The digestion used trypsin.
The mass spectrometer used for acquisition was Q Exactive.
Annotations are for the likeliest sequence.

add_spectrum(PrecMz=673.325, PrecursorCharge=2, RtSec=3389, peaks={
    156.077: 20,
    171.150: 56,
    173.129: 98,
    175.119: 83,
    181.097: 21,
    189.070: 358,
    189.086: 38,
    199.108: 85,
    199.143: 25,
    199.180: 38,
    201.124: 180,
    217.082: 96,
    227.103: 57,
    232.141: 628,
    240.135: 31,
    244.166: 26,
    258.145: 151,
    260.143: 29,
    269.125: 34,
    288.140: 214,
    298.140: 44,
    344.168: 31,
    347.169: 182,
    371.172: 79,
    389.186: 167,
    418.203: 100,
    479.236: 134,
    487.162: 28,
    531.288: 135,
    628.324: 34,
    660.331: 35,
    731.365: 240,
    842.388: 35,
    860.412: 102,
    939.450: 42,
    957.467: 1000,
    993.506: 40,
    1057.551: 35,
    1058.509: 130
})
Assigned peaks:
* 175.12 = y1 +R
* 232.14 = y2 +G
* 347.17 = y3 +N[+0.9840]
* 418.20 = y4 +A
* 531.29 = y5 +L
* 660.33 = y6 +E
* 731.37 = y7 +A
* 860.41 = y8 +E
* 957.47 = y9 +P
* 479.24 = y9++
* 1058.51 = y10 +T
* 189.07 = b2 +MG
* 288.14 = b3 +V
* 389.19 = b4 +T
* 842.39 = y8-H2O
* 939.45 = y9-H2O
* 371.17 = b4-H2O
* 260.14 = a3
* 173.13 = internal-VT-CO
* 181.10 = internal-TP-H2O
* 199.11 = internal-TP
* 201.12 = internal-VT
* 227.10 = internal-PE
* 240.14 = internal-GVT-H2O
* 258.15 = internal-GVT
* 298.14 = internal-PEA
First choice: MGVTPEAELAN[+0.9840]GR
ID confidence: almost certain, 99%
Chemical formula: C55H92N16O21S
Calculated mass: 1344.6344 Da
Share of listed intensity explained: 90%
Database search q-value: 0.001